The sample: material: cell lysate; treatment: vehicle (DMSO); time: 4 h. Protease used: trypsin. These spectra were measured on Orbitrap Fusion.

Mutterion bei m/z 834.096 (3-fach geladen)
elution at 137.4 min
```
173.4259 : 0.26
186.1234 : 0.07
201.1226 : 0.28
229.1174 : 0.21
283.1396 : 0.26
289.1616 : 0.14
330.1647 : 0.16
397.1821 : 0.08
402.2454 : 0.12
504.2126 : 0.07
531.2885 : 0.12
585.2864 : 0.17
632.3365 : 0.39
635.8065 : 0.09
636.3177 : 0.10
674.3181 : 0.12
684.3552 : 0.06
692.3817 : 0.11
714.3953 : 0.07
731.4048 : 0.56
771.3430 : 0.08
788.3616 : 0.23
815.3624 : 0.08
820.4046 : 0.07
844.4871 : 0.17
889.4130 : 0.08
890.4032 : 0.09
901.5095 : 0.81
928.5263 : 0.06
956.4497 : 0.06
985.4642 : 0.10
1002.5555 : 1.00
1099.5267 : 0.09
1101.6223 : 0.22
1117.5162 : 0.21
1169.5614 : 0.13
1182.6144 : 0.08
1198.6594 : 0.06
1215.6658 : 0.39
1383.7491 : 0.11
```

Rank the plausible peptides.
DLTPSM[Oxidation]TAGINPANVTGIVTELGGR
Conf.: secure, 99%
Other candidates: -

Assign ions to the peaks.
a2: 201.12
b2: 229.12
int(NPA): 283.14
y3: 289.16
b3: 330.16
int(NPAN): 397.18
y4: 402.25
int(PSM[Oxidation]TA): 504.21
y5: 531.29
y6: 632.34
y14²⁺: 692.38
y7: 731.40
b8-H2O: 815.36
y8: 844.49
y9: 901.51
b10-H2O: 985.46
y10: 1002.56
y11: 1101.62
b11: 1117.52
y12: 1215.67
y14: 1383.75

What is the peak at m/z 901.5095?
The peak at m/z 901.5095 comes from y9, that is, the last 9 residues (GIVTELGGR), charge 1+.

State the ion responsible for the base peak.
Assignment for m/z 1002.5555: y10, i.e. the last 10 residues (TGIVTELGGR), charge 1+.

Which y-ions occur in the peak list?
y3, y4, y5, y6, y7, y8, y9, y10, y11, y12 and y14.

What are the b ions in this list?
b2, b3 and b11.